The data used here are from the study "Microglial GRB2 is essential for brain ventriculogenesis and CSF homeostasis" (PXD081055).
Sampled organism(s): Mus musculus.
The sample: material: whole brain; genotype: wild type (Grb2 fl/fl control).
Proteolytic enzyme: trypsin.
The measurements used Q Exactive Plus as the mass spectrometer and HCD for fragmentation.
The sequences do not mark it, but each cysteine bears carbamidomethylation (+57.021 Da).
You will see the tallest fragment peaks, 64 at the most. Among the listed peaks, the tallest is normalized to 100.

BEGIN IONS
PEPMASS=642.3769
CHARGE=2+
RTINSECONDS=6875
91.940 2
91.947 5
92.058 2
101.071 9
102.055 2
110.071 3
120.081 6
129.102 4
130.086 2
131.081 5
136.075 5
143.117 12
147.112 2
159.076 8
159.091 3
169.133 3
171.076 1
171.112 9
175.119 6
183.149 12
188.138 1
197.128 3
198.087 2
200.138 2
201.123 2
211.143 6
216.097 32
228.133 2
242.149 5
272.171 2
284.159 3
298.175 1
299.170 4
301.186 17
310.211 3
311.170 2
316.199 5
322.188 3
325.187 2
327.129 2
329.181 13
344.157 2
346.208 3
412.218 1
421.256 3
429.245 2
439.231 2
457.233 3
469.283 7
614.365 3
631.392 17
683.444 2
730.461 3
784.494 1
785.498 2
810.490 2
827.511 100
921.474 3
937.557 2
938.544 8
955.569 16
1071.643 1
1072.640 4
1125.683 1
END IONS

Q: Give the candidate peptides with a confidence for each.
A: SAGLQPVPIVFR (prob. 99%)

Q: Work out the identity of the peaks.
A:
* 101.071 = imm Q
* 120.081 = imm F
* 131.081 = a2
* 143.117 = int GL-CO
* 159.076 = b2
* 169.133 = int PV-CO
* 171.112 = int GL
* 175.119 = y1
* 183.149 = int PI-CO
* 197.128 = int PV
* 198.087 = b3-H2O
* 211.143 = int PI
* 216.097 = b3
* 242.149 = int LQ
* 299.170 = int GLQ
* 301.186 = a4
* 310.211 = int VPI
* 311.170 = b4-H2O
* 322.188 = y2
* 325.187 = int QPV
* 329.181 = b4
* 421.256 = y3
* 439.231 = b5-H2O
* 614.365 = y5-NH3
* 631.392 = y5
* 730.461 = y6
* 810.490 = y7-NH3
* 827.511 = y7
* 938.544 = y8-NH3
* 955.569 = y8
* 1125.683 = y10

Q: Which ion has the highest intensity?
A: The ion y7 gives the peak at m/z 827.511; it corresponds to the last 7 residues (PVPIVFR), charge 1+.

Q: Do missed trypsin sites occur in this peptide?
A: The peptide contains none.

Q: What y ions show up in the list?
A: y1, y2, y3, y5, y6, y7, y8 and y10.

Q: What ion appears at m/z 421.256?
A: At m/z 421.256: y3, corresponding to the last 3 residues (VFR), charge 1+.